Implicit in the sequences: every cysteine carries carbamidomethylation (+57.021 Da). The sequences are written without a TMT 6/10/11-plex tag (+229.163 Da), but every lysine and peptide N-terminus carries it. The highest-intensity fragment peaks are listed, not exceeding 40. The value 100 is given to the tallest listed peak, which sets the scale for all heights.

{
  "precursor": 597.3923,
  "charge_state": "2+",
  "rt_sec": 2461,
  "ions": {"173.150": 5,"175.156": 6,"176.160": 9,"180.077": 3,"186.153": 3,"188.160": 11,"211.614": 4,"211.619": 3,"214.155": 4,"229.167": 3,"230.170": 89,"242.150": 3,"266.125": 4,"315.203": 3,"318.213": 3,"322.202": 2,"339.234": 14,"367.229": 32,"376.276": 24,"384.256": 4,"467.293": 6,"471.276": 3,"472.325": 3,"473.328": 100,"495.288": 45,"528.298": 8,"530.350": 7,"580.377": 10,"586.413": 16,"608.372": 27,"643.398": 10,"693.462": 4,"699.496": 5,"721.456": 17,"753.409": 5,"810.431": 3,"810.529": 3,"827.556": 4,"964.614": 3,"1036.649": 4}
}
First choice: GLHALPK
Estimated confidence: 75%
Precursor neutral mass: 1192.770 Da
Annotation: 376.276: y1, 473.328: y2, 586.413: y3, 608.372: b4, 721.456: b5, 580.377: a4, 693.462: a5, 230.170: cleaved tag

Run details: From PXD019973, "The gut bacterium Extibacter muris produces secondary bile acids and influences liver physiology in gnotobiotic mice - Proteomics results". The sample was obtained from Mus musculus. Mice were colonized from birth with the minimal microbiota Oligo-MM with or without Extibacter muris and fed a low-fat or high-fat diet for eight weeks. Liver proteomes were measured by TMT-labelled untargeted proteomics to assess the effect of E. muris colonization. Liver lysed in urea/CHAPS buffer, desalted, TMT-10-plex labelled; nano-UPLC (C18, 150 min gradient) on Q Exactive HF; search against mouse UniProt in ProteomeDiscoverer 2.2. Recorded for this sample: material: liver. The sample was digested using trypsin. The mass spectrometer was Q Exactive HF.